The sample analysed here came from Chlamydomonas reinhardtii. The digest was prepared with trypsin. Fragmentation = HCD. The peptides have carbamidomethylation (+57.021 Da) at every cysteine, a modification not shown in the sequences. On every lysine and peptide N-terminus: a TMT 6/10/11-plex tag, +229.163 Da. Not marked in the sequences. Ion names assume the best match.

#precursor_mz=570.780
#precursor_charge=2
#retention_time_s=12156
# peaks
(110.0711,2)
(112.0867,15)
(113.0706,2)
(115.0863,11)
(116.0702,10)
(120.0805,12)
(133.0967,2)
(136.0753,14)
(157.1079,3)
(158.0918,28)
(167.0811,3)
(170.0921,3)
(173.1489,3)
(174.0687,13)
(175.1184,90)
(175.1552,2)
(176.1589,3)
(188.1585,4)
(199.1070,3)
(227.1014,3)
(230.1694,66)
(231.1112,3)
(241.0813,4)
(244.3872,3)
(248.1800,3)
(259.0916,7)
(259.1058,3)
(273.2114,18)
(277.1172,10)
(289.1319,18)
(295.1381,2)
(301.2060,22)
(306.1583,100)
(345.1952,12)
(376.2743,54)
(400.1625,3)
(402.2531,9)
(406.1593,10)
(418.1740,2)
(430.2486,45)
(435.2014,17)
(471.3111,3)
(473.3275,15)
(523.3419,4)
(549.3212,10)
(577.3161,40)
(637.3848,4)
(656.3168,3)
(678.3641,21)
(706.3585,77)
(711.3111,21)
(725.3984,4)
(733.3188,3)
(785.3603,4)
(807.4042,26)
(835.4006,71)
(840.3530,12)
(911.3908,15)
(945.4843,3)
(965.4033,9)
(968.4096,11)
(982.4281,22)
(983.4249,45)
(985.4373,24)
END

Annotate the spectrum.
y1 +R 175.12
y2 +M 306.16
y3 +E 435.20
y5 +FE 711.31
y6 +E 840.35
b1 +A 301.21
b2 +E 430.25
b3 +F 577.32
b4 +E 706.36
b5 +E 835.40
y1-H2O 157.11
y1-NH3 158.09
y2-NH3 289.13
y3-NH3 418.17
a1 273.21
a2 402.25
a3 549.32
a4 678.36
a5 807.40
internal EE-H2O 241.08
internal EE 259.09
internal EF-H2O 259.11
internal EF 277.12
internal EFE 406.16
immonium R-NH3 112.09
immonium F 120.08
tag ion 230.17

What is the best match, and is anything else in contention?
AEFEEMR
Confidence: confident
Other contenders: none

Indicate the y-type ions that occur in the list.
y1, y2, y3, y5 and y6.

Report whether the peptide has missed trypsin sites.
No missed cleavages.

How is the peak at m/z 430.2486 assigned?
The peak at m/z 430.2486 belongs to b2, i.e. the first 2 residues (AE), charge 1+.